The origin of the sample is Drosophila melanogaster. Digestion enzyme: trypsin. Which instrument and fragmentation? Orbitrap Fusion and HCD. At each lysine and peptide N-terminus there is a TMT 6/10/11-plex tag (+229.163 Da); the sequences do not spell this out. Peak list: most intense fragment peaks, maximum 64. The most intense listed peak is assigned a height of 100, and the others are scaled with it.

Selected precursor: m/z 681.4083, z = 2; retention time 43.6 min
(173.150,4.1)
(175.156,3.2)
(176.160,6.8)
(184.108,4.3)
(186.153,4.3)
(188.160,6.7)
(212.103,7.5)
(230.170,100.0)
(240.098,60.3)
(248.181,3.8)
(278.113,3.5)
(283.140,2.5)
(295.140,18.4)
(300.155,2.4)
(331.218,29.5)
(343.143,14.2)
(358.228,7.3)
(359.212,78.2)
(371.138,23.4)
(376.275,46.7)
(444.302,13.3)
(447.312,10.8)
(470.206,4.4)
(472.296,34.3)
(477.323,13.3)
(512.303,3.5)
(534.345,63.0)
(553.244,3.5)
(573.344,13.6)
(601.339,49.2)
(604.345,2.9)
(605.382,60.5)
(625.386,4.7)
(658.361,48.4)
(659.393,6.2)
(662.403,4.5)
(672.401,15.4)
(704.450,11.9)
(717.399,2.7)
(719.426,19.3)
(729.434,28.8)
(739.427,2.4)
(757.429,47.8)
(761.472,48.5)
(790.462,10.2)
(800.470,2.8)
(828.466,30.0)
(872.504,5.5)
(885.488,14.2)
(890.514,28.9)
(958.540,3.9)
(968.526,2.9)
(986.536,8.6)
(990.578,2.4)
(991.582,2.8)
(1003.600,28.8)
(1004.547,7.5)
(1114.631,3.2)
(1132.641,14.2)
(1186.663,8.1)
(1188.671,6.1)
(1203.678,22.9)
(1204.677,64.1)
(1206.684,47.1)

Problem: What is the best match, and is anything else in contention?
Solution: ELEGVAGTK (confident)

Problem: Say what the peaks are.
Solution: 230.170 = cleaved tag, 300.155 = LEG internal, 331.218 = a1, 359.212 = b1, 376.275 = y1, 444.302 = a2, 472.296 = b2, 477.323 = y2, 534.345 = y3, 573.344 = a3, 601.339 = b3, 605.382 = y4, 658.361 = b4, 672.401 = parent-H2O^2, 704.450 = y5, 729.434 = a5, 757.429 = b5, 761.472 = y6, 800.470 = a6, 828.466 = b6, 872.504 = y7-H2O, 885.488 = b7, 890.514 = y7, 958.540 = a8, 968.526 = b8-H2O, 986.536 = b8, 1003.600 = y8

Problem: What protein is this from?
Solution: RE08455p (CG4752, Q8MS45), residues 154 to 162; number of other genes with the same peptide: 1.